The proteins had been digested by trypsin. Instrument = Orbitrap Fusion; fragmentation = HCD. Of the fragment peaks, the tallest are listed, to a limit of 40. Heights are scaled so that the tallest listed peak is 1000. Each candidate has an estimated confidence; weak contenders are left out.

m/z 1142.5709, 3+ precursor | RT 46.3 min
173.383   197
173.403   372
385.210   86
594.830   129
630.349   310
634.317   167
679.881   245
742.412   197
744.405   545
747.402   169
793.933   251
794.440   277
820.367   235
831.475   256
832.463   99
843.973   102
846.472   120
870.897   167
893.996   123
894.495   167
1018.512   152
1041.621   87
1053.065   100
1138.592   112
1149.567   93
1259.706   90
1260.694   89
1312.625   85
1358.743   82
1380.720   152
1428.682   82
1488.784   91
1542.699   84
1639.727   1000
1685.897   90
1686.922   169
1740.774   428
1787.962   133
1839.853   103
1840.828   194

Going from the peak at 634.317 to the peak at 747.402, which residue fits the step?
The separation is 113.085, consistent with leucine or isoleucine (L/I) at residue mass 113.084.

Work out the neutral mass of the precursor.
It comes to 3424.691 Da, via (m/z − 1.00728) × 3.

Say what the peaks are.
634.317 = y6, 747.402 = y7 +I, 846.472 = y8 +V, 1018.512 = y10 +GD, 1149.567 = y11 +M, 1312.625 = y12 +Y, 1542.699 = y14 +DD, 1639.727 = y15 +P, 820.367 = y15++, 1740.774 = y16 +T, 870.897 = y16++, 1839.853 = y17 +V, 831.475 = b8, 1041.621 = b10 +PI, 594.830 = b11++ +M[+15.9949], 1259.706 = b12 +A, 630.349 = b12++, 1358.743 = b13 +V, 679.881 = b13++, 744.405 = b14++ +E, 793.933 = b15++ +V, 893.996 = b17++ +VT, 385.210 = internal-GDVI, 794.440 = b15++ iso1, 894.495 = b17++ iso1

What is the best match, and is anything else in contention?
AAHPVLLEPIM[+15.9949]AVEVVTPDDYMGDVIGDLSSR (prob. 99%)